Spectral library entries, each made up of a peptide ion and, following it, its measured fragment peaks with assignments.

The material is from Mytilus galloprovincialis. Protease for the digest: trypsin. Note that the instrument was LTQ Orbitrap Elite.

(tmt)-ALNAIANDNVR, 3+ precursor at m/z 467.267
mz:110.07, rel:27
mz:133.04, rel:19
mz:141.07, rel:27
mz:157.13, rel:22
mz:158.09, rel:43, assignment:y1-NH3
mz:169.06, rel:17
mz:175.12, rel:184, assignment:y1
mz:186.09, rel:32, assignment:int. NA
mz:202.08, rel:13, assignment:int. ND-CO
mz:213.09, rel:14
mz:214.12, rel:13, assignment:int. NV
mz:230.08, rel:97, assignment:int. ND
mz:230.11, rel:33
mz:230.17, rel:132, assignment:tag ion
mz:253.24, rel:58
mz:253.25, rel:50
mz:255.25, rel:50
mz:257.16, rel:46, assignment:y2-NH3
mz:257.26, rel:57
mz:257.27, rel:47
mz:259.26, rel:55
mz:259.27, rel:46
mz:273.21, rel:81, assignment:a1
mz:274.19, rel:30, assignment:y2
mz:301.11, rel:47, assignment:int. AND
mz:301.21, rel:284, assignment:b1
mz:301.24, rel:13
mz:327.09, rel:19
mz:329.24, rel:35
mz:344.12, rel:35, assignment:int. NDN
mz:353.11, rel:28
mz:370.14, rel:25
mz:371.20, rel:36, assignment:y3-NH3
mz:371.24, rel:42
mz:376.28, rel:18
mz:386.30, rel:76, assignment:a2
mz:388.23, rel:191, assignment:y3
mz:398.13, rel:17
mz:414.29, rel:362, assignment:b2
mz:415.16, rel:32, assignment:int. ANDN
mz:442.32, rel:35
mz:469.20, rel:23
mz:486.23, rel:20, assignment:y4-NH3
mz:500.34, rel:138, assignment:a3
mz:503.26, rel:73, assignment:y4
mz:514.23, rel:15
mz:526.36, rel:19
mz:527.33, rel:17
mz:528.33, rel:999, assignment:b3
mz:543.37, rel:28
mz:571.38, rel:242, assignment:a4
mz:582.34, rel:15, assignment:b4-NH3
mz:583.25, rel:18
mz:599.37, rel:472, assignment:b4
mz:600.27, rel:36, assignment:y5-NH3
mz:617.30, rel:168, assignment:y5
mz:628.27, rel:32
mz:670.32, rel:13, assignment:y6-H2O
mz:671.31, rel:62, assignment:y6-NH3
mz:675.41, rel:20
mz:688.34, rel:543, assignment:y6
mz:703.40, rel:18
mz:712.46, rel:15, assignment:b5
mz:801.42, rel:44, assignment:y7
P(correct): 99%